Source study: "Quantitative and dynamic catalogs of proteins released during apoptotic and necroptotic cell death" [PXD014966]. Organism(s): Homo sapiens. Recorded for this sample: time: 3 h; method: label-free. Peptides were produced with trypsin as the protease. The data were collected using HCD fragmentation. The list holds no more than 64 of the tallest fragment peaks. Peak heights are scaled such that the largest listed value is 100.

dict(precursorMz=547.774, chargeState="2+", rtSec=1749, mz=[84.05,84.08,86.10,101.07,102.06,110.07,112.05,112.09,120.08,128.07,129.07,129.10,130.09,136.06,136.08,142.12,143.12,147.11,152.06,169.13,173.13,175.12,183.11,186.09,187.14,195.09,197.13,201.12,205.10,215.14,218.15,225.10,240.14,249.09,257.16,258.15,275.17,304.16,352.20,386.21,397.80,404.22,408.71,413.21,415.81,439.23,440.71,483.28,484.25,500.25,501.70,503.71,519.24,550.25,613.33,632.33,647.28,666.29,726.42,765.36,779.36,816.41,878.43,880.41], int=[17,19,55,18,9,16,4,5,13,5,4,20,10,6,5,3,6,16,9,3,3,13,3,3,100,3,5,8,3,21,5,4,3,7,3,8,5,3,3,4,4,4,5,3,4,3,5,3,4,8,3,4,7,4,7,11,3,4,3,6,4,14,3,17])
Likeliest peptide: TITM(+15.99)LDEQK (confidence 99%)
Mods: oxidation on M4
Formula: C45H79N11O18S
Monoisotopic mass: 1093.5325 Da
Share of listed intensity explained: 66%
Protein match: Synaptosomal-associated protein 23 (SNAP23, O00161)
Protein positions: 41-49
Organism: Homo sapiens
Precursor neutral mass: 1093.533 Da
Ion assignments: 147.11 y1 +K, 275.17 y2 +Q, 404.22 y3 +E, 519.24 y4 +D, 632.33 y5 +L, 779.36 y6 +M(+15.99), 880.41 y7 +T, 440.71 y7++, 215.14 b2 +TI, 129.10 y1-H2O, 130.09 y1-NH3, 257.16 y2-H2O, 258.15 y2-NH3, 386.21 y3-H2O, 816.41 y7-CH4SO, 408.71 y7-CH4SO++, 197.13 b2-H2O, 187.14 a2, 249.09 int(TM(+15.99)), 84.05 E-H2O immonium, 84.08 K-NH3 immonium, 86.10 L/I immonium, 101.07 Q immonium, 102.06 E immonium